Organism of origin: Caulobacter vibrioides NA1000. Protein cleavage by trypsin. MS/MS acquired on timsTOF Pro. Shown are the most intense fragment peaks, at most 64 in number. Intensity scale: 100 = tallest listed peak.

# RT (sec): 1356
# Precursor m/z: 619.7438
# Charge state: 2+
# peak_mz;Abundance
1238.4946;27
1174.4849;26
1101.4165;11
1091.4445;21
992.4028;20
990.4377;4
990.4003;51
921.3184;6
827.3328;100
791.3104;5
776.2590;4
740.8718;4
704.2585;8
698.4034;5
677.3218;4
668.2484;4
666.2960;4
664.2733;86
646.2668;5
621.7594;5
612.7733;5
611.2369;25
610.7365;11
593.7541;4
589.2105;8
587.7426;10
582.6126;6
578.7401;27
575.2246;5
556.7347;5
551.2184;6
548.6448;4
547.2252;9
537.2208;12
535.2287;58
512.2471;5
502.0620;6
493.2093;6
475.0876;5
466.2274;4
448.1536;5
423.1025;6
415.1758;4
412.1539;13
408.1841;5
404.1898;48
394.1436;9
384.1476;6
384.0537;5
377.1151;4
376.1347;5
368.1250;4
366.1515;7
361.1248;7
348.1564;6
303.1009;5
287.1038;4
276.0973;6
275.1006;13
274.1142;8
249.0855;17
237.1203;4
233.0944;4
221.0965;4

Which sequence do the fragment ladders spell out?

With a charge of 2+, the precursor at m/z 619.7438 amounts to 1237.473 Da as a neutral molecule.

y series (read from the C-terminus; start 19.018, water plus a proton):
y? 404.1898: +385.1720 = a gap that this step does not resolve
y? 535.2287: +131.0389 = M
y? 664.2733: +129.0446 = E
y? 827.3328: +163.0595 = Y
y? 990.4003: +163.0675 = Y
y? 1091.4445: +101.0442 = T
Difference between MH+ and the last y ion: 147.04 = M(+15.99)

b-ion ladder, read starting at the N-terminus, from a single proton (1.007):
b2 249.0855: +248.0782 = a gap, perhaps M(+15.99) + T
b3 412.1539: +163.0684 = Y
b4 575.2246: +163.0707 = Y
b5 704.2585: +129.0339 = E

These singly charged ions give only part of the sequence: M(ox)TYYEM[385.1720].

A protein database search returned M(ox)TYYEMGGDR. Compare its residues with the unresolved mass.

Gap 385.1720 -> GGDR (385.171)
Peptide mass: 1237.474 Da (calculated).

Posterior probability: 99%
Fragment matches: {"221.10": "a2", "249.09": "b2", "348.16": "b3-CH4SO", "394.14": "b3-H2O", "404.19": "y4", "412.15": "b3", "535.23": "y5", "537.22": "y9-H2O²⁺", "547.23": "a4", "575.22": "b4", "587.74": "p-CH4SO²⁺", "610.74": "p-H2O²⁺", "611.24": "p-NH3²⁺", "646.27": "y6-H2O", "664.27": "y6", "704.26": "b5", "827.33": "y7", "990.40": "y8", "1091.44": "y9"}